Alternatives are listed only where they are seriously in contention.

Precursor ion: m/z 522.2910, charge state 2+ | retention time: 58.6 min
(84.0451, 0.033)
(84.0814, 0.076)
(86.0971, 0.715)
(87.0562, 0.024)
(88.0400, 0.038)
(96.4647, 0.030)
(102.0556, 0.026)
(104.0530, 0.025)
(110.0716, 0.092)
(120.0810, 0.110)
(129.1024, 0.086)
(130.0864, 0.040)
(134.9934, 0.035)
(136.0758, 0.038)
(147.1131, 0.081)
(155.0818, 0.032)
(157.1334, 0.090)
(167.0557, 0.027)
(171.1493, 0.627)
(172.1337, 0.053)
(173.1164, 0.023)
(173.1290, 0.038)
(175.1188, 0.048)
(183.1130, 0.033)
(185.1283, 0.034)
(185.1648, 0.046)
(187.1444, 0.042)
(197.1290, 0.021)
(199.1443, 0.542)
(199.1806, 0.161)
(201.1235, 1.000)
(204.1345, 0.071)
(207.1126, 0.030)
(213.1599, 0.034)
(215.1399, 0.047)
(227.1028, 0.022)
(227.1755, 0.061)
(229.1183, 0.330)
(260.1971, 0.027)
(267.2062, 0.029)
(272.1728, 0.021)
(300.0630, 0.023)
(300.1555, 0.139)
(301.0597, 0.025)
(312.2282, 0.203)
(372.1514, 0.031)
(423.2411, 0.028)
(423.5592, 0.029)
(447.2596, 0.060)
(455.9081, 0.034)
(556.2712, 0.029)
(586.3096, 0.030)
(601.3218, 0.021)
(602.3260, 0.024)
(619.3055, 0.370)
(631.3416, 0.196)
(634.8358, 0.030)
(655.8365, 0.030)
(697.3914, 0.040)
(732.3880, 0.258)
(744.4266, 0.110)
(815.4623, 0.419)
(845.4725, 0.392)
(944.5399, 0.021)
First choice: DIAINEQLK, secure, 98%
Mods: none
Calculated mass: 1042.5659 Da
Intensity explained: 47%
Bonds covered: 5 of 8
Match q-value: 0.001
Order not fixed by the main ion series: D1-I2, N5-Q7
Peak annotations: imm. E-H2O (84.0451) | imm. K-NH3 (84.0814) | imm. L/I (86.0971) | imm. N (87.0562) | a1 (88.0400) | imm. E (102.0556) | y1-H2O (129.1024) | y1-NH3 (130.0864) | y1 (147.1131) | int. IA-CO (157.1334) | int. IA (185.1283) | a2 (201.1235) | b2 (229.1183) | y2 (260.1971) | b3 (300.1555) | int. NEQ (372.1514) | y5 (631.3416) | y6 (744.4266) | y7 (815.4623)
Probable co-eluting peptide: VVLIGDSGVGK, charge 2, m/z 522.31; its peaks: b2 (199.1443) | y2 (204.1345) | b3 (312.2282) | y5 (447.2596) | y7 (619.3055) | y8 (732.3880) | y9 (845.4725) | y10 (944.5399)

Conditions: The study's record names Caenorhabditis briggsae and Pristionchus pacificus. Recorded for this sample: material: whole animals (gravid adults); genotype: wild type; treatment: IgG control (rabbit IgG); time: adult; extract: immunoprecipitation. enzyme=trypsin. The peptide ions were fragmented by HCD; the mass spectrometer was Q Exactive Plus.